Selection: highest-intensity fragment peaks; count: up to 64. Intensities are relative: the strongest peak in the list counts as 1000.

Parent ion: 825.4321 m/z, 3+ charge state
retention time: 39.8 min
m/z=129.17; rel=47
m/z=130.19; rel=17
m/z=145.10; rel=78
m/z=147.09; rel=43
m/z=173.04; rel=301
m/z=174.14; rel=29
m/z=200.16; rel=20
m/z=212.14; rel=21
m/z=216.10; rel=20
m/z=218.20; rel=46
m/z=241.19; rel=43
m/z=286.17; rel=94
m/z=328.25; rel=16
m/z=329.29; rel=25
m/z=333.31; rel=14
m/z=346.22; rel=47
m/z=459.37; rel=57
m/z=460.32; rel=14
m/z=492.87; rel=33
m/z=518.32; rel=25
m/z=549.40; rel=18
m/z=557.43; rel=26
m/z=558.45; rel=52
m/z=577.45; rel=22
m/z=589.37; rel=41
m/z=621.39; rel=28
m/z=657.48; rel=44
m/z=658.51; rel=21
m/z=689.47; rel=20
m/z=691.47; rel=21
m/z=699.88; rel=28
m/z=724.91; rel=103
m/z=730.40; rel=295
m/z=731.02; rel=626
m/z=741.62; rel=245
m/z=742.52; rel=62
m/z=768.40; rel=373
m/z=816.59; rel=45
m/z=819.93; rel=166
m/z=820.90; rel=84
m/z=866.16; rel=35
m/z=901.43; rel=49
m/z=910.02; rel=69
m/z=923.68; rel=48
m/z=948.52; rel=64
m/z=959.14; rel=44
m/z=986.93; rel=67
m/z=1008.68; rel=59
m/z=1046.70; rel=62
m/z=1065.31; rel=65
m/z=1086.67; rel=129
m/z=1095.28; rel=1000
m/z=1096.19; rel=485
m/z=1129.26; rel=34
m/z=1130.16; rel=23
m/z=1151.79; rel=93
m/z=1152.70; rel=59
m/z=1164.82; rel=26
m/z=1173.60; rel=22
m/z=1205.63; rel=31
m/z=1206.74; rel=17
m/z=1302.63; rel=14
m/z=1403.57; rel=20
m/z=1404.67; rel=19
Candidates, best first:
1) TALPNMNRENKEQYQVVIQAK: 99%
Modifications: none | Formula: C106H176N32O34S | Calculated monoisotopic mass: 2473.2747 Da | Precursor error: -0.1 ppm | Backbone bonds with an ion: 12 of 20 | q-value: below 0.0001 | From protein: Cadherin-10 (Cdh10, P70408) | Residues: 220-240 | Taxon: Mus musculus | Measured neutral mass: 2473.274 Da
Interpreted peaks: 147.09 is y1; 218.20 is y2; 346.22 is y3; 459.37 is y4; 558.45 is y5; 657.48 is y6; 948.52 is y8; 1205.63 is y10; 1046.70 is y17++; 1095.28 is y18++; 730.40 is y18+++; 1151.79 is y19++; 768.40 is y19+++; 173.04 is b2; 286.17 is b3; 699.88 is b12++; 959.14 is b16++; 1008.68 is b17++; 1065.31 is b18++; 1129.26 is b19++; 1164.82 is b20++; 129.17 is y1-H2O; 145.10 is a2; 819.93 is prec-H2O+++; 460.32 is y4 M+1; 658.51 is y6 M+1; 1206.74 is y10 M+1

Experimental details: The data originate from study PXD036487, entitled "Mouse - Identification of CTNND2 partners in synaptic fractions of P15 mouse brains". The sample was prepared from Mus musculus. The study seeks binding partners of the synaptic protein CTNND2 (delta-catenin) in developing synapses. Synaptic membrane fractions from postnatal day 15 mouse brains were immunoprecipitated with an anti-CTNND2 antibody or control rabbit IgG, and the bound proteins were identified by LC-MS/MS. Experimental condition: strain: Swiss; material: brain synaptic membrane fraction; time: postnatal day 15. The proteins were cleaved with trypsin. Mass spectrometer: Orbitrap Fusion. Fragmentation method: HCD. Fragments were measured at unit resolution, so match them within 0.5 m/z.